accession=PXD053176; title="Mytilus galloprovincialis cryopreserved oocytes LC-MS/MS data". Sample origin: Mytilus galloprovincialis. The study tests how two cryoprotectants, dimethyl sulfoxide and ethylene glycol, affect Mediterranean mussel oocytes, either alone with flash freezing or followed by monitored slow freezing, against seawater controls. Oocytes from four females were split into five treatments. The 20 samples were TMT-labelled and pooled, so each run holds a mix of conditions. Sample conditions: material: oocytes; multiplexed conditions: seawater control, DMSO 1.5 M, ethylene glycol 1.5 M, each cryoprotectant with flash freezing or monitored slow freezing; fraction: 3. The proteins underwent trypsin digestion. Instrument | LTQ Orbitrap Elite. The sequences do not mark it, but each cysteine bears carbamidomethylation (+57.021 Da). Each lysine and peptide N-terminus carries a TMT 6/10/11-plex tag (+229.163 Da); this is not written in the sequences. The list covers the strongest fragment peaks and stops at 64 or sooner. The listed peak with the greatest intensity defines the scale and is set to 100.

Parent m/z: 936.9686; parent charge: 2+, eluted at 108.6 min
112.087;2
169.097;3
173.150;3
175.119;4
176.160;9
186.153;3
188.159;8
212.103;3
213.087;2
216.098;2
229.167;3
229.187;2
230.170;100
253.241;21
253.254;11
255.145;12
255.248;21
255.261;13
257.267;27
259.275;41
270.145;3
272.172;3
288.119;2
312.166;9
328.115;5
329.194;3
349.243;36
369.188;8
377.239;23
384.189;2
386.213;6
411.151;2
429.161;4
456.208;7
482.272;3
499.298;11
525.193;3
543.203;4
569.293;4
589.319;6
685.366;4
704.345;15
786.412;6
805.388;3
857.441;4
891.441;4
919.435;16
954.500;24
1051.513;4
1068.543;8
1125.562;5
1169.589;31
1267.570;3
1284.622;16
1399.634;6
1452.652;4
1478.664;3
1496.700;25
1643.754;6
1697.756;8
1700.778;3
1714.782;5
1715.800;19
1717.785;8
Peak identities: 112.09: imm. R-17, 169.10: int PA, 175.12: y1, 212.10: int NP, 213.09: int PD, 216.10: int TN, 230.17: cleaved tag, 255.15: y2-17, 270.15: int PAT, 272.17: y2, 288.12: int TGE, 312.17: y3-17, 328.12: int PDD, 329.19: y3, 349.24: a1, 369.19: y4-17, 377.24: b1, 384.19: int TNPA, 386.21: y4, 429.16: int PDDT, 456.21: int PATGE, 482.27: y5-17, 499.30: y5, 543.20: int PDDTN, 569.29: int PATGEI, 589.32: b3, 685.37: y7, 704.35: b4, 786.41: y8, 805.39: b5, 857.44: y9, 891.44: a6, 919.44: b6, 954.50: y10, 1051.51: y11-17, 1068.54: y11, 1169.59: y12, 1284.62: y13, 1399.63: y14, 1496.70: y15
Rank 1: FPDDTNPATGEIGGPR - very high, 99%
PTMs: only the fixed ones
Theoretical neutral mass: 1871.9216 Da
Intensity explained: 65%
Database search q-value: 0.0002
Protein match: Succinate dehydrogenase assembly factor 4, mitochondrial (MGAL_10B002024, A0A8B6H3P9)
Residues: 84-99
Order not shown by the fragments: G10-E11